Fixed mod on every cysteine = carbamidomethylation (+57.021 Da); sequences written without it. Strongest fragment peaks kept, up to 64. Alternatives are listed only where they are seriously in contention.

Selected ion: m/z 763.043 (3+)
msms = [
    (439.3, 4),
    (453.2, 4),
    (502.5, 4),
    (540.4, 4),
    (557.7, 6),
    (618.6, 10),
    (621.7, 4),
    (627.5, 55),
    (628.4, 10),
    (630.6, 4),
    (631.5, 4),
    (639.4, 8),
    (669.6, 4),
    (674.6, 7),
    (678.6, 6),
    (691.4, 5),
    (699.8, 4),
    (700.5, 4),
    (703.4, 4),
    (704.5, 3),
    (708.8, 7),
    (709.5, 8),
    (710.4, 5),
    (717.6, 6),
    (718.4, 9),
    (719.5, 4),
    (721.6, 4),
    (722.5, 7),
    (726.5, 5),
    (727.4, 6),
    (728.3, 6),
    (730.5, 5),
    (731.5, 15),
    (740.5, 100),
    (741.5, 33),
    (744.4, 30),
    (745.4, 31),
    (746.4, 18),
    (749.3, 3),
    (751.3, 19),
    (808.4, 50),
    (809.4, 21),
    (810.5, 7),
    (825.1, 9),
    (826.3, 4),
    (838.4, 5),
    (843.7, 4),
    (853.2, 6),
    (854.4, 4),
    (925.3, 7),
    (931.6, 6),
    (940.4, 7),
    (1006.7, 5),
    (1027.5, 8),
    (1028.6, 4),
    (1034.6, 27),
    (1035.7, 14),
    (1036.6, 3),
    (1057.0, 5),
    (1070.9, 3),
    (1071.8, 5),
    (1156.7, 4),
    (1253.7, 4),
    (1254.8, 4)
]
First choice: MIIDHVVPEPESSLTEAYEK
Posterior probability: 99%
PTMs: none
Elemental formula: C101H159N23O35S
Calculated monoisotopic mass: 2286.1090 Da
Cleavages seen: 7 of 19
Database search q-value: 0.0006
Species: Homo sapiens
Cleavage: one end was not made by the enzyme
Order not shown by the fragments: M1-V6, P8-E9, P10-E11, S13-T15, E16-A17, Y18-K20
Explained peaks: 740.5 -> y13++, 627.5 -> y11++, 808.4 -> b7, 1034.6 -> b9, 809.4 -> b7 M+1, 731.5 -> y13-H2O++, 1035.7 -> b9 M+1, 618.6 -> y11-H2O++, 825.1 -> b15++, 709.5 -> b6, 639.4 -> y5, 1027.5 -> y9, 940.4 -> y8, 691.4 -> b6-H2O, 710.4 -> b6 M+1, 1253.7 -> y11, 1028.6 -> y9 M+1, 439.3 -> y3, 1254.8 -> y11 M+1

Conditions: The origin of the sample is Homo sapiens. Sample conditions: material: carotid atherosclerotic plaque tissue; clinical group: carotid atherosclerosis; method: SDS-PAGE in-gel tryptic digest, label-free LC-MS/MS; fraction: gel band 9. The peptides come from proteins digested with trypsin. Fragmentation mode: CID. Fragments were measured at unit resolution, so match them within 0.5 m/z.